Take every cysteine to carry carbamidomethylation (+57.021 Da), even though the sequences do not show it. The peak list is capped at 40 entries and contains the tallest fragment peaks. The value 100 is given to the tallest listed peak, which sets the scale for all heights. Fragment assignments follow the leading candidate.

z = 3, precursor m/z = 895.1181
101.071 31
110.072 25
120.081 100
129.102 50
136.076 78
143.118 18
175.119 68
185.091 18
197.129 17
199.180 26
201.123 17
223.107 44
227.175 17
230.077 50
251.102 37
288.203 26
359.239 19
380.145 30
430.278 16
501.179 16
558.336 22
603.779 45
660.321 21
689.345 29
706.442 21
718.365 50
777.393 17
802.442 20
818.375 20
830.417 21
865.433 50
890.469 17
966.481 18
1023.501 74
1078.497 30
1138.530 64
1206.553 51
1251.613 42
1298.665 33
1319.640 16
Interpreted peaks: 175.119 [y1 +R], 288.203 [y2 +L], 359.239 [y3 +A], 430.278 [y4 +A], 558.336 [y5 +Q], 718.365 [y6 +C], 865.433 [y7 +F], 966.481 [y8 +T], 1023.501 [y9 +G], 1138.530 [y10 +D], 1251.613 [y11 +L], 230.077 [b2 +NN[Deamidated]], 818.375 [b7], 1078.497 [b9 +PY], 1206.553 [b10 +Q], 603.779 [b10^2+], 1319.640 [b11 +I], 660.321 [b11^2+], 199.180 [internal-IL-CO], 227.175 [internal-IL], 101.071 [imm. Q], 120.081 [imm. F], 136.076 [imm. Y]
Rank 1: NN[Deamidated]FGVREPYQILLDGTFCQAALR
Confidence: low
Lower-ranked matches: N[Deamidated]NFGVREPYQILLDGTFCQAALR (very low)
The doubt is over which residue is modified.
Protein: rRNA-processing protein UTP23 homolog (UTP23, Q9BRU9); Residues: 18-40; Protein's organism: Homo sapiens; Neutral mass: 2682.332 Da

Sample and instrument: Sample organism: Homo sapiens. Conditions of this sample: material: peripheral blood mononuclear cells; treatment: inflammatory stimulation; extract: nuclear proteins; method: Q Exactive LC-MS/MS. For digestion, trypsin was used. How were the ions fragmented? By HCD.